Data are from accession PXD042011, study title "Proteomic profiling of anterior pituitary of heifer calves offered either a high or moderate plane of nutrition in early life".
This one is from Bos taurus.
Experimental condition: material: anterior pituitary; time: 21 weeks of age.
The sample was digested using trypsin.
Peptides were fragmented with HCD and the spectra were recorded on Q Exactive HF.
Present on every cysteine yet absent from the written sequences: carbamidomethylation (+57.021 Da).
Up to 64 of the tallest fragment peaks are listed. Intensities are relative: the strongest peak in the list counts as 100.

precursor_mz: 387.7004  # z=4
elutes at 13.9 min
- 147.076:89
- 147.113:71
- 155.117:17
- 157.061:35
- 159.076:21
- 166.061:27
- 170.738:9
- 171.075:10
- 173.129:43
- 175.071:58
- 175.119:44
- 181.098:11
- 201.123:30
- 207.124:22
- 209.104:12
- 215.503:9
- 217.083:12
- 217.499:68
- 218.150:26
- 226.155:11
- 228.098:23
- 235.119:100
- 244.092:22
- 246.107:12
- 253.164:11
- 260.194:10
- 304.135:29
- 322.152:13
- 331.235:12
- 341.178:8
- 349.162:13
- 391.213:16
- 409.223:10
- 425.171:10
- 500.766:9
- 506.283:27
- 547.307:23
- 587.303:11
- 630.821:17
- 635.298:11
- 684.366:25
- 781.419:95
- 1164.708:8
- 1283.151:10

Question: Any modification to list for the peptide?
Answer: Modifications to report: none.

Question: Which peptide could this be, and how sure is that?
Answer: LSSSASPHPHSEALK (99%)

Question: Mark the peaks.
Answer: [(147.113, "y(1)"), (173.129, "a(2)"), (201.123, "b(2)"), (228.098, "int. SSA-18"), (246.107, "int. SSA"), (260.194, "y(2)"), (322.152, "int. SPH"), (331.235, "y(3)"), (391.213, "y(7)^2+"), (547.307, "y(5)"), (587.303, "y(11)^2+"), (630.821, "y(12)^2+"), (684.366, "y(6)"), (781.419, "y(7)")]

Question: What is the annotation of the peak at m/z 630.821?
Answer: The peak at m/z 630.821 is assigned to y(12)^2+, which represents the last 12 residues (SASPHPHSEALK), charge 2+.

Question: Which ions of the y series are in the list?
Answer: y1, y2, y3, y5, y6, y7, y11 and y12.

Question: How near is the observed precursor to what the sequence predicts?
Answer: The calculated value is m/z 387.7008, and the resulting error is -1.0 ppm.